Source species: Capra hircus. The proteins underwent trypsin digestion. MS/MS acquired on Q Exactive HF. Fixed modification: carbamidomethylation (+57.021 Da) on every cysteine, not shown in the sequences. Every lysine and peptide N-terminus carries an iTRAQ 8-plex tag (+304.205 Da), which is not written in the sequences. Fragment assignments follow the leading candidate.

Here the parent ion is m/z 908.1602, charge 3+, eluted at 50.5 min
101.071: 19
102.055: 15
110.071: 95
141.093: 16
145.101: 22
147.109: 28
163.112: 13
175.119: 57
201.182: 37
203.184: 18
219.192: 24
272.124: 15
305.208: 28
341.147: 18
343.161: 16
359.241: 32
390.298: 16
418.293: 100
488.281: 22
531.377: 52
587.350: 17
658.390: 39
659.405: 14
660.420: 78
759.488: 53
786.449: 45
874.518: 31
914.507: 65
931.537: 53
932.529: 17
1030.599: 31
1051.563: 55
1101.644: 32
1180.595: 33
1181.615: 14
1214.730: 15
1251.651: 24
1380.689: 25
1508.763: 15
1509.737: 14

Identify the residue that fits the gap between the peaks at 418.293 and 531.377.
Gap of 113.084 observed, consistent with residue mass 113.084 for leucine or isoleucine (L/I).

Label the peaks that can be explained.
101.071 immonium Q
102.055 immonium E
110.071 immonium H
175.119 y1
272.124 internal-VN(+0.98)G
343.161 internal-N(+0.98)GVA
359.241 y3
390.298 a1
418.293 b1
488.281 y4
531.377 b2
587.350 y5
658.390 y6
660.420 b3
759.488 b4
786.449 y7
874.518 b5
914.507 y8
931.537 b6
1030.599 b7
1051.563 y9
1101.644 b8
1180.595 y10
1214.730 b9
1251.651 y11
1380.689 y12
1508.763 y13

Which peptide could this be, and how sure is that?
LLEVN(+0.98)GVALQEAEHQQAVEALR 99%

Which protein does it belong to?
Protein scribble homolog (SCRIB, A0A452F8T4), residues 766 to 787 (shared; other genes: 1).

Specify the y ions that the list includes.
y1, y3, y4, y5, y6, y7, y8, y9, y10, y11, y12 and y13.

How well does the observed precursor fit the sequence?
The theoretical m/z is 908.1607, which gives an error of -0.6 ppm.